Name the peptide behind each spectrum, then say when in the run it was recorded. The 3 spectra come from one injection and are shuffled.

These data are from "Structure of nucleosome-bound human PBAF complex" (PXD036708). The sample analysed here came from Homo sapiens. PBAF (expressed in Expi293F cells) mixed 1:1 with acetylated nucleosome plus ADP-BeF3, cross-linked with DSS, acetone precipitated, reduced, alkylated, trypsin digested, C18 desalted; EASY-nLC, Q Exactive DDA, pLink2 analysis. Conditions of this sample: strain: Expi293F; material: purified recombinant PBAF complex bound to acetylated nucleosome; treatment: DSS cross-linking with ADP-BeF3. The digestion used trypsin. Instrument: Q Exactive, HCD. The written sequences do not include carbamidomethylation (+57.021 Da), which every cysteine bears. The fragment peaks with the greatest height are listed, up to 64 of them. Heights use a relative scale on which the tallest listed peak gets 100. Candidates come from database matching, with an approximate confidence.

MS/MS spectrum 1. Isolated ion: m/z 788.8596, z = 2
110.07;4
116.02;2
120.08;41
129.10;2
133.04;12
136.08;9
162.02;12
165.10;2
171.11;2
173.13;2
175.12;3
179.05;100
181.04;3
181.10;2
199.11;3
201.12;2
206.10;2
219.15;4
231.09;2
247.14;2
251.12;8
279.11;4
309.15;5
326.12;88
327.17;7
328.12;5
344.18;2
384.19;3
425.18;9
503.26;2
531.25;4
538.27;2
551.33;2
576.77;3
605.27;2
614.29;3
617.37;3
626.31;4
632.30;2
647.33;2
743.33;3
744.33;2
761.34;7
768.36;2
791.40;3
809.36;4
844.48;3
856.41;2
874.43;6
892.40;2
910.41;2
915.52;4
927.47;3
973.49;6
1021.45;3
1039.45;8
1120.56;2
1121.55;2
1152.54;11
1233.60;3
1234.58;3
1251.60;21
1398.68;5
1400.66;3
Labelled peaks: 179.05 y1, 326.12 y2, 425.18 y3, 538.27 y4, 768.36 y6, 279.11 b2, 605.27 b5, 809.36 b7, 910.41 b8, 1039.45 b9, 1152.54 b10, 1251.60 b11, 1398.68 b12, 892.40 b8-H2O, 1233.60 b11-H2O, 1234.58 b11-NH3, 251.12 a2, 171.11 int. PT-CO, 181.10 int. PT-H2O, 199.11 int. PT, 219.15 int. VF-CO, 247.14 int. VF, 309.15 int. PTQ-H2O, 327.17 int. PTQ, 344.18 int. TEI, 384.19 int. PTQG, 531.25 int. PTQGF, 632.30 int. PTQGFT, 120.08 Imm-F, 133.04 Imm-C(cam)
Assignment: MFPTQGFTEIVFC - 0.99
tR = 123.5 min

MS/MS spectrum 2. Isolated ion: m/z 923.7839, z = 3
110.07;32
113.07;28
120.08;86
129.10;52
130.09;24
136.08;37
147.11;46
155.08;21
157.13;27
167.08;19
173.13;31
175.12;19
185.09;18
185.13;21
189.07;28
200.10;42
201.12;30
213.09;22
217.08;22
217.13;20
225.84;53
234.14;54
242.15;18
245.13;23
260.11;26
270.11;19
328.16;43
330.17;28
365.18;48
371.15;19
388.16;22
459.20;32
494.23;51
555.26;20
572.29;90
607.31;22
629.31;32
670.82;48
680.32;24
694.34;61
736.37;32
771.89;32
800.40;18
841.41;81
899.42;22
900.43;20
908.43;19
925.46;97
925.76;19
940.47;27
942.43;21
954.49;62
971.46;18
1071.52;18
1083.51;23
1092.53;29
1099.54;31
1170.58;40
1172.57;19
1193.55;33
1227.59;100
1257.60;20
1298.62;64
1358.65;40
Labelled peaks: 147.11 y1, 234.14 y2, 365.18 y3, 494.23 y4, 607.31 y5, 694.34 y6, 841.41 y7, 954.49 y8, 1170.58 y10, 1227.59 y11, 1298.62 y12, 1099.54 y21++, 189.07 b2, 260.11 b3, 388.16 b4, 459.20 b5, 572.29 b6, 629.31 b7, 942.43 b10, 1358.65 b14, 129.10 y1-H2O, 130.09 y1-NH3, 555.26 b6-NH3, 155.08 int. GP, 157.13 int. AL-CO, 173.13 int. SL-CO, 185.09 int. PD-CO, 185.13 int. AL, 200.10 int. AQ, 201.12 int. SL, 213.09 int. PD, 217.13 int. PF-CO, 242.15 int. ALG, 245.13 int. PF, 270.11 int. GPD, 120.08 Imm-F
Assignment: GMAQALGPDTPFTAIAGSEIFSLEMSK - 0.99
tR = 124.5 min

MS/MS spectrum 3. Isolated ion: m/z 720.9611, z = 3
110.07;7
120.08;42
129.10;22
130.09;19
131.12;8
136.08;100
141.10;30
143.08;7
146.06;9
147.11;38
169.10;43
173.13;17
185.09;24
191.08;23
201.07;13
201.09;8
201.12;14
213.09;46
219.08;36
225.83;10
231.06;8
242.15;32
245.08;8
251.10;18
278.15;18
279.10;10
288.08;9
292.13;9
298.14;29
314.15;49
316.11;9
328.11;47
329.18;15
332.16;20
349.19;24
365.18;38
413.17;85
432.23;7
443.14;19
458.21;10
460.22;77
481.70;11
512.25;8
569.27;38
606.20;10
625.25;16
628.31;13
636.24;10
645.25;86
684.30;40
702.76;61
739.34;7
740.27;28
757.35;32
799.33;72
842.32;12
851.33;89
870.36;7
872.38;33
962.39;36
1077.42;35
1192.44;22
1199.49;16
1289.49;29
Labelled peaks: 147.11 y1, 278.15 y2, 365.18 y3, 512.25 y4, 569.27 y5, 684.30 y6, 799.33 y7, 962.39 y8, 481.70 y8++, 1077.42 y9, 1192.44 y10, 1289.49 y11, 645.25 y11++, 702.76 y12++, 851.33 y15++, 219.08 b2, 332.16 b3, 460.22 b4, 628.31 b6, 757.35 b7, 872.38 b8, 1199.49 b11, 129.10 y1-H2O, 130.09 y1-NH3, 636.24 y11-H2O++, 842.32 y15-H2O++, 201.07 b2-H2O, 314.15 b3-H2O, 739.34 b7-H2O, 191.08 a2, 432.23 a4, 141.10 int. PA-CO, 169.10 int. PA, 173.13 int. SI-CO, 185.09 int. DP-CO, 201.12 int. SI, 213.09 int. DP, 231.06 int. DD, 242.15 int. IQ, 245.08 int. ED, 251.10 int. DY-CO, 279.10 int. DY, 288.08 int. DDG, 292.13 int. GFS, 298.14 int. PAE, 316.11 int. AED, 328.11 int. DPD, 329.18 int. SIQ, 413.17 int. PAED, 443.14 int. DPDD, 606.20 int. PDDYD, 625.25 int. PAEDPD, 120.08 Imm-F, 136.08 Imm-Y
Assignment: MSIQPAEDPDDYDDGFSMK - 0.99
tR = 73.5 min